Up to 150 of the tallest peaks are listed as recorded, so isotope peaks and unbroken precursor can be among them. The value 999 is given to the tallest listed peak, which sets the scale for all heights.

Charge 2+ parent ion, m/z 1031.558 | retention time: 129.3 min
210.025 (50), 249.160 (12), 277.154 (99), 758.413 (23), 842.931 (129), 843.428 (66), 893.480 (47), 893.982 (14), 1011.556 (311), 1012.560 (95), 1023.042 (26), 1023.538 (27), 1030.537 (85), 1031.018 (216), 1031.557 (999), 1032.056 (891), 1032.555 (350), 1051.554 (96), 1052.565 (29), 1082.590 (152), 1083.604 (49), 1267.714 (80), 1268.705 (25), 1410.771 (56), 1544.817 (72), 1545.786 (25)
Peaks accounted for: y6 at 758.413, y9 at 1011.556, y10 at 1082.590, y12 at 1267.714, y15 at 1544.817, y17++ at 893.480, b2 at 277.154, b10 at 1051.554, a2 at 249.160, parent-NH3++ at 1023.042, parent++ at 1031.557, y17++ isotope at 893.982, y9 isotope at 1012.560, parent-NH3++ isotope at 1023.538, parent++ isotope at 1032.056, parent++ 2nd isotope at 1032.555, b10 isotope at 1052.565
Matches: {"LYLQGGYGKAPGVVNEQLR": "probable, 90%"}
Modifications: none | Formula: C93H148N26O27 | Monoisotopic mass: 2061.1007 Da | Share of listed intensity explained: 83% | Protein match: Pyruvate carboxylase subunit B (pycB, Q88C37) | Position in protein: 368-386 | Species: Pseudomonas putida | Precursor neutral mass: 2061.101 Da

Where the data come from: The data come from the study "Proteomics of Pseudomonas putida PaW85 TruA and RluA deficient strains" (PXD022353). Material from Pseudomonas putida KT2440 was analysed. The sample: strain: PaW85 (KT2440 isogenic); material: whole cells; genotype: rluA deletion; medium: M9 glucose + casamino acids; time: mid-log phase. For digestion, trypsin was used. The instrument in this experiment was LTQ Orbitrap XL.